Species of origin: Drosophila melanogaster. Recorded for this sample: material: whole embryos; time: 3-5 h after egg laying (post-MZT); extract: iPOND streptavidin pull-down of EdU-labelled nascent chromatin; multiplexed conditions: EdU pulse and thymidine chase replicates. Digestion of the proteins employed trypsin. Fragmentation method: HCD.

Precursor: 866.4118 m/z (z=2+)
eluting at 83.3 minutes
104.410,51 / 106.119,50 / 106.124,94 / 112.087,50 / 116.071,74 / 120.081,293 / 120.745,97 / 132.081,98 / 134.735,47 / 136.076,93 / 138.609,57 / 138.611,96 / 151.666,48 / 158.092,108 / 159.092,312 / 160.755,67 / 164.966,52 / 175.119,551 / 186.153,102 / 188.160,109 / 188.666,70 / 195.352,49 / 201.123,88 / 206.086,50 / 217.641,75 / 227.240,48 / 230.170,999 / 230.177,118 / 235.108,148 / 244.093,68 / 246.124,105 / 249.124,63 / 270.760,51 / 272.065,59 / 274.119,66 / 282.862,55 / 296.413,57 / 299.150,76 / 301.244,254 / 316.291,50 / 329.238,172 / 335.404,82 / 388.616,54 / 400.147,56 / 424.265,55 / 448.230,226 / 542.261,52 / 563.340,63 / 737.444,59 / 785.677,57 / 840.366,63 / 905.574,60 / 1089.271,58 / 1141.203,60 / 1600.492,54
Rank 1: [TMT6plex]-VFSSQDFEDSWR
Est. probability: 90%
Modifications: a TMT 6/10/11-plex tag on the N-terminus
Molecular formula: C75[13C]4H111N18[15N]O25
Error: -0.7 ppm
Cleavages seen: 4 of 11
Protein match: FI07923p (Karybeta3, Q9VN44)
Protein positions: 265-276
Measured neutral mass: 1730.809 Da
Marked peaks: 112.09 immonium R-17; 120.08 immonium F; 158.09 y1-17; 159.09 immonium W; 175.12 y1; 230.17 cleaved tag; 301.24 a1; 329.24 b1; 448.23 y3; 563.34 b3